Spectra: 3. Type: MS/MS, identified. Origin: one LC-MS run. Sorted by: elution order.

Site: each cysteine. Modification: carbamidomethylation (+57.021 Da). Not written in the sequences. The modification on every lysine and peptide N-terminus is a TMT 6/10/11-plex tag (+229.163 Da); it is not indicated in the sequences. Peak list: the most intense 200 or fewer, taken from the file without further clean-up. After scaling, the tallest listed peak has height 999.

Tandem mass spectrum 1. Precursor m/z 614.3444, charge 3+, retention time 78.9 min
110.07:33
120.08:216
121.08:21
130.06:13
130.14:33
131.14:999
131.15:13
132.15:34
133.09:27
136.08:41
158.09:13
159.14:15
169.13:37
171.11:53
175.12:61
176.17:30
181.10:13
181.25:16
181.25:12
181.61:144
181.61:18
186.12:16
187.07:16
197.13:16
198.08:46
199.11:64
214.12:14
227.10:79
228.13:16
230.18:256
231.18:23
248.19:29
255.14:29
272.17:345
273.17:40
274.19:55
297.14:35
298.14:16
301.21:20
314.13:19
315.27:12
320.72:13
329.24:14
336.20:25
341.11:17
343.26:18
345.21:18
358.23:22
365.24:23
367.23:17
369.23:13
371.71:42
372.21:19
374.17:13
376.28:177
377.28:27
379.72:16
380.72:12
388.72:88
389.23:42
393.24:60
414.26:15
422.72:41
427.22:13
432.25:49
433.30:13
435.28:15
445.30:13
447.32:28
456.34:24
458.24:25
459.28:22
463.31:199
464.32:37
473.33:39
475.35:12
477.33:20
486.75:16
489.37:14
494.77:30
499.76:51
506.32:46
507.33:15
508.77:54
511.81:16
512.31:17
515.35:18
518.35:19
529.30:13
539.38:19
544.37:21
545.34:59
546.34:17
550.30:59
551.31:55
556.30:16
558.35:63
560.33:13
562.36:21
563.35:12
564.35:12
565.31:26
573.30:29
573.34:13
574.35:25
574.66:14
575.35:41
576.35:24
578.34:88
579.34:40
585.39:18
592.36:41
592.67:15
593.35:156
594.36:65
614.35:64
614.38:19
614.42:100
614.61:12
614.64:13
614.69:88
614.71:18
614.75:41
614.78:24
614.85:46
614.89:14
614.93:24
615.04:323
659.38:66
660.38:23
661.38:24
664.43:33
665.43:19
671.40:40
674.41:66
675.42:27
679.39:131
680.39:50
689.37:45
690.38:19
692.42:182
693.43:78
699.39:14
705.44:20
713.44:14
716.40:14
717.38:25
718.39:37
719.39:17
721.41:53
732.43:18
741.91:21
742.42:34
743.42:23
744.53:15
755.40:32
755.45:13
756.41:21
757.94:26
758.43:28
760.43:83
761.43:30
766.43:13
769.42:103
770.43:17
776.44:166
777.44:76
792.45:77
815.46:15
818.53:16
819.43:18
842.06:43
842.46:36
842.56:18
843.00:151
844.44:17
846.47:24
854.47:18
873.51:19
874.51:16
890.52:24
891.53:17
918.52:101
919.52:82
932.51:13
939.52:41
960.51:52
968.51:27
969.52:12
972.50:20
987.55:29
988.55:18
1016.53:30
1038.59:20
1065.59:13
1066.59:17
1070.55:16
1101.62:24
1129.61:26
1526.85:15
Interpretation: AMLNTLNVGPTLDPR (confident)
Elemental formula: C77[13C]4H138N21[15N]O24S
Precursor error: +1.9 ppm
Intensity explained: 24%
Taxon: Escherichia coli
Matched peaks:
m/z 130.14: reporter ion
m/z 131.14: reporter ion
m/z 131.15: reporter ion
m/z 132.15: reporter ion 13C
m/z 158.09: y1-NH3
m/z 175.12: y1
m/z 255.14: y2-NH3
m/z 272.17: y2
m/z 273.17: y2 13C
m/z 301.21: b1
m/z 432.25: b2
m/z 545.34: b3
m/z 546.34: b3 13C
m/z 659.38: b4
m/z 660.38: b4 13C
m/z 732.43: a5
m/z 742.42: b5-H2O
m/z 743.42: b5-H2O 13C
m/z 755.40: y7
m/z 756.41: y7 13C
m/z 760.43: b5
m/z 761.43: b5 13C
m/z 854.47: y8
m/z 873.51: b6
m/z 874.51: b6 13C
m/z 968.51: y9
m/z 969.52: y9 13C
m/z 987.55: b7

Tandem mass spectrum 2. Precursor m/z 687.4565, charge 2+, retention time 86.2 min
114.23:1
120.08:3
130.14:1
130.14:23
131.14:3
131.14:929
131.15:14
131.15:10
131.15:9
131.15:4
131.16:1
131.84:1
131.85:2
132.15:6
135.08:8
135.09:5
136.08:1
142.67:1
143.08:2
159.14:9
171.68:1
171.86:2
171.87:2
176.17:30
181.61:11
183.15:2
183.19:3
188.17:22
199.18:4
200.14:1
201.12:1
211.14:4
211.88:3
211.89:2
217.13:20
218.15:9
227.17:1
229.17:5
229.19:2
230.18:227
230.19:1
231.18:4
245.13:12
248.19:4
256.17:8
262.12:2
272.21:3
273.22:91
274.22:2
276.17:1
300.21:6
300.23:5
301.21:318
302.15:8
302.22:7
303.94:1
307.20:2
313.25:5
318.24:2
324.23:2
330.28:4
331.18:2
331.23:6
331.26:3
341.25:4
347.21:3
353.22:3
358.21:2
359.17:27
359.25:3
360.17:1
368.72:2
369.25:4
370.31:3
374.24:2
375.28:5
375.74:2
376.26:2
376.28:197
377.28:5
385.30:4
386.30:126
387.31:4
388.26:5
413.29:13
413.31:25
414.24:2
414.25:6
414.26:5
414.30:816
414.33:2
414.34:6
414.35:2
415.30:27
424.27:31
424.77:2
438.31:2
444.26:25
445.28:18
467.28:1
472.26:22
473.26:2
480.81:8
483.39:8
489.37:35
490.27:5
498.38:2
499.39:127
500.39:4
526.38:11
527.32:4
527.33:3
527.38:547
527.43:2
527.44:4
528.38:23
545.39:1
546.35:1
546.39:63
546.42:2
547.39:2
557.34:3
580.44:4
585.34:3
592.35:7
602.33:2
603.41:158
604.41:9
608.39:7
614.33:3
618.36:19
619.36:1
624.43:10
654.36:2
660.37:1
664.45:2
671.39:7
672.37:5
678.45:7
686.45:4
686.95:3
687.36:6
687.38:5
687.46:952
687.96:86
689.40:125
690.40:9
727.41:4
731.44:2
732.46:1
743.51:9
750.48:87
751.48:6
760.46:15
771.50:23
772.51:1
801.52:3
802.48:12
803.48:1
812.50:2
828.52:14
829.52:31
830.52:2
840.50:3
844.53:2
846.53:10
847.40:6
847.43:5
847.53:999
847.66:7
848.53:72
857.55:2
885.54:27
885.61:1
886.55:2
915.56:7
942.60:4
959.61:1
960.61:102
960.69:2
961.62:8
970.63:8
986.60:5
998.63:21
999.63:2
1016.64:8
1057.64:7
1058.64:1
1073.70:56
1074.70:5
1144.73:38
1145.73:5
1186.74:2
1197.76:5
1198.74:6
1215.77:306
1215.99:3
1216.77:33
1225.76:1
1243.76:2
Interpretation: ALIPFGGIK (confident)
Elemental formula: C61[13C]8H114N12[15N]2O14
Precursor error: +9.9 ppm
Intensity explained: 82%
Taxon: Escherichia coli
Matched peaks:
m/z 120.08: Imm-F
m/z 130.14: reporter ion
m/z 130.14: reporter ion
m/z 131.14: reporter ion
m/z 131.14: reporter ion
m/z 131.15: reporter ion
m/z 131.15: reporter ion
m/z 131.15: reporter ion
m/z 183.15: internal IP-CO
m/z 199.18: internal LI-CO
m/z 211.14: internal IP
m/z 217.13: internal PF-CO
m/z 227.17: internal LI
m/z 245.13: internal PF
m/z 262.12: internal FGG
m/z 273.22: a1
m/z 274.22: a1 13C
m/z 301.21: b1
m/z 302.15: internal PFG
m/z 302.22: b1 13C
m/z 324.23: internal LIP
m/z 358.21: internal IPF
m/z 359.17: internal PFGG
m/z 359.25: y1-NH3
m/z 360.17: internal PFGG 13C
m/z 375.74: y5++
m/z 376.28: y1
m/z 377.28: y1 13C
m/z 386.30: a2
m/z 387.31: a2 13C
m/z 414.30: b2
m/z 424.27: y6++
m/z 424.77: y6++ 13C
m/z 472.26: internal PFGGI
m/z 473.26: internal PFGGI 13C
m/z 480.81: y7++
m/z 489.37: y2
m/z 499.39: a3
m/z 500.39: a3 13C
m/z 527.38: b3
m/z 528.38: b3 13C
m/z 546.39: y3
m/z 547.39: y3 13C
m/z 603.41: y4
m/z 604.41: y4 13C
m/z 624.43: b4
m/z 678.45: prec-H2O++
m/z 687.46: prec++
m/z 687.96: prec++ 13C
m/z 743.51: a5
m/z 750.48: y5
m/z 751.48: y5 13C
m/z 771.50: b5
m/z 772.51: b5 13C
m/z 828.52: b6
m/z 847.53: y6
m/z 848.53: y6 13C
m/z 857.55: a7
m/z 885.54: b7
m/z 886.55: b7 13C
m/z 960.61: y7
m/z 961.62: y7 13C
m/z 970.63: a8
m/z 998.63: b8
m/z 999.63: b8 13C
m/z 1073.70: y8
m/z 1074.70: y8 13C

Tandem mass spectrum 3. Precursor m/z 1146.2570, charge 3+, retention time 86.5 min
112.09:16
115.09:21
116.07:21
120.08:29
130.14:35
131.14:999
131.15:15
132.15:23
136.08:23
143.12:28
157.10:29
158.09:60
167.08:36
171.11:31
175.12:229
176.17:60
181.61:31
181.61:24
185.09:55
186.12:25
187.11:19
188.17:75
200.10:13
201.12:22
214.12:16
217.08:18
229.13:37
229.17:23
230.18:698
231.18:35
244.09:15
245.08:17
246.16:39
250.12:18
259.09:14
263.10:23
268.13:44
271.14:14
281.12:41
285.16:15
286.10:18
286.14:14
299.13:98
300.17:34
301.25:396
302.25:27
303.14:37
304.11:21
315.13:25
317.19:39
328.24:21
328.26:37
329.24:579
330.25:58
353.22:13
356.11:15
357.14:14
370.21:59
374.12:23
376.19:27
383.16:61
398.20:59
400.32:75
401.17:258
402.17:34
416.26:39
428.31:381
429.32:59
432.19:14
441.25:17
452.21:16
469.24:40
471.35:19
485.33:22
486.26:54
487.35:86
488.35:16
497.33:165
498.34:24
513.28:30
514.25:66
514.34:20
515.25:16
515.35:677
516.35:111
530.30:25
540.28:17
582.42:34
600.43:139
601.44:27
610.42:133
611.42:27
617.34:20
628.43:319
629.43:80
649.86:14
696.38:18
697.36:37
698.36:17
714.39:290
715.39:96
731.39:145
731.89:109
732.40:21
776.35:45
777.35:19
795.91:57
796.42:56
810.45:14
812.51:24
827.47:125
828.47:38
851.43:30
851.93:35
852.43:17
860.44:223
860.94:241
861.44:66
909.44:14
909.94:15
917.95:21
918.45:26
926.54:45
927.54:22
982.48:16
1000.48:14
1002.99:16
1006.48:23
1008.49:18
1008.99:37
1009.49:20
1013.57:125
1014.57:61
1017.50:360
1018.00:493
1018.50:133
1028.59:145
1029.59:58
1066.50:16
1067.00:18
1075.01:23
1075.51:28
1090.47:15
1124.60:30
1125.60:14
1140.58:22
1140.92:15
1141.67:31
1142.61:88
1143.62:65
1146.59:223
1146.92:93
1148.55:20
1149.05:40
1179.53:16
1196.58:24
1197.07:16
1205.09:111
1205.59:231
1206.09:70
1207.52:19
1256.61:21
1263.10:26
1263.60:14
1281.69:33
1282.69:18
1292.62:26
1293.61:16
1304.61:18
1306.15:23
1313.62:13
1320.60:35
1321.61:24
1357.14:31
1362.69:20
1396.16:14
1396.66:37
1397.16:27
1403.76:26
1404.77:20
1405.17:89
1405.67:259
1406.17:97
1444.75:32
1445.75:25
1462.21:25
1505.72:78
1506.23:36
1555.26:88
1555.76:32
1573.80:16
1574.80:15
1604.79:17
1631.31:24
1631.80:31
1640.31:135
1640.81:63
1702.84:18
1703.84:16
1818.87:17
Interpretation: VVSLPSTDIFDAQDEEYRESVLPSNVAAR (confident)
Elemental formula: C147[13C]4H239N38[15N]O52
Precursor error: +3.8 ppm
Intensity explained: 60%
Taxon: Escherichia coli
Matched peaks:
m/z 112.09: Imm-R-NH3
m/z 120.08: Imm-F
m/z 130.14: reporter ion
m/z 131.14: reporter ion
m/z 131.15: reporter ion
m/z 132.15: reporter ion 13C
m/z 136.08: Imm-Y
m/z 143.12: internal VA-CO
m/z 157.10: internal PS-CO
m/z 158.09: y1-NH3
m/z 167.08: internal PS-H2O
m/z 171.11: internal VA
m/z 175.12: y1
m/z 185.09: internal PS
m/z 186.12: internal NV-CO
m/z 187.11: internal VS
m/z 200.10: internal AQ
m/z 201.12: internal SL
m/z 214.12: internal NV
m/z 217.08: internal TD
m/z 229.13: y2-NH3
m/z 244.09: internal QD
m/z 245.08: internal DE
m/z 246.16: y2
m/z 259.09: internal EE
m/z 263.10: internal FD
m/z 268.13: internal PST-H2O
m/z 281.12: internal PSN-H2O
m/z 285.16: internal NVA
m/z 286.10: internal STD-H2O
m/z 286.14: internal PST
m/z 299.13: internal PSN
m/z 300.17: y3-NH3
m/z 304.11: internal STD
m/z 315.13: internal DAQ
m/z 317.19: y3
m/z 356.11: internal DEE-H2O
m/z 374.12: internal DEE
m/z 376.19: internal DIF
m/z 398.20: internal PSNV
m/z 401.17: internal PSTD
m/z 402.17: internal PSTD 13C
m/z 416.26: y4
m/z 469.24: internal PSNVA
m/z 513.28: y5-NH3
m/z 514.25: internal PSTDI
m/z 515.25: internal PSTDI 13C
m/z 530.30: y5
m/z 540.28: internal PSNVAA
m/z 610.42: b4-H2O
m/z 611.42: b4-H2O 13C
m/z 617.34: y6
m/z 628.43: b4
m/z 629.43: b4 13C
m/z 649.86: y12++
m/z 696.38: y7-H2O
m/z 697.36: y7-NH3
m/z 698.36: y7-NH3 13C
m/z 714.39: y7
m/z 715.39: y7 13C
m/z 731.39: y13++
m/z 731.89: y13++ 13C
m/z 732.40: y13++ 13C2
m/z 795.91: y14++
m/z 796.42: y14++ 13C
m/z 810.45: y8-NH3
m/z 812.51: b6
m/z 827.47: y8
m/z 828.47: y8 13C
m/z 851.43: y15-H2O++
m/z 851.93: y15-H2O++ 13C
m/z 852.43: y15-H2O++ 13C2
m/z 860.44: y15++
m/z 860.94: y15++ 13C
m/z 861.44: y15++ 13C2
m/z 909.44: y16-NH3++
m/z 909.94: y16-NH3++ 13C
m/z 917.95: y16++
m/z 918.45: y16++ 13C
m/z 926.54: y9
m/z 927.54: y9 13C
m/z 1008.49: y18-H2O++
m/z 1008.99: y18-NH3++
m/z 1009.49: y18-NH3++ 13C
m/z 1013.57: y10
m/z 1014.57: y10 13C
m/z 1017.50: y18++
m/z 1018.00: y18++ 13C
m/z 1018.50: y18++ 13C2
m/z 1028.59: b8
m/z 1029.59: b8 13C
m/z 1066.50: y19-NH3++
m/z 1067.00: y19-NH3++ 13C
m/z 1075.01: y19++
m/z 1075.51: y19++ 13C
m/z 1124.60: y11-H2O
m/z 1125.60: y11-H2O 13C
m/z 1140.58: prec-NH3+++
m/z 1140.92: prec-NH3+++ 13C
m/z 1141.67: b9
m/z 1142.61: y11
m/z 1143.62: y11 13C
m/z 1148.55: y20++
m/z 1149.05: y20++ 13C
m/z 1196.58: y21-NH3++
m/z 1197.07: y21-NH3++ 13C
m/z 1205.09: y21++
m/z 1205.59: y21++ 13C
m/z 1206.09: y21++ 13C2
m/z 1281.69: y12-NH3
m/z 1282.69: y12-NH3 13C
m/z 1304.61: y23-NH3++
m/z 1396.16: y25-H2O++
m/z 1396.66: y25-NH3++
m/z 1397.16: y25-NH3++ 13C
m/z 1403.76: b11
m/z 1404.77: b11 13C
m/z 1405.17: y25++
m/z 1405.67: y25++ 13C
m/z 1406.17: y25++ 13C2
m/z 1444.75: y13-NH3
m/z 1445.75: y13-NH3 13C
m/z 1573.80: y14-NH3
m/z 1574.80: y14-NH3 13C
m/z 1702.84: y15-NH3
m/z 1703.84: y15-NH3 13C

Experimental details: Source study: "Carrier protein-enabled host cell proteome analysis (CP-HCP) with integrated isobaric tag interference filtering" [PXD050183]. The sample was sourced from Escherichia coli. Conditions of this sample: strain: DH5-alpha; material: cell lysate digest; medium: LB broth. Proteins were digested with trypsin. Mass spectrometer: Orbitrap Fusion. Fragmentation method: HCD.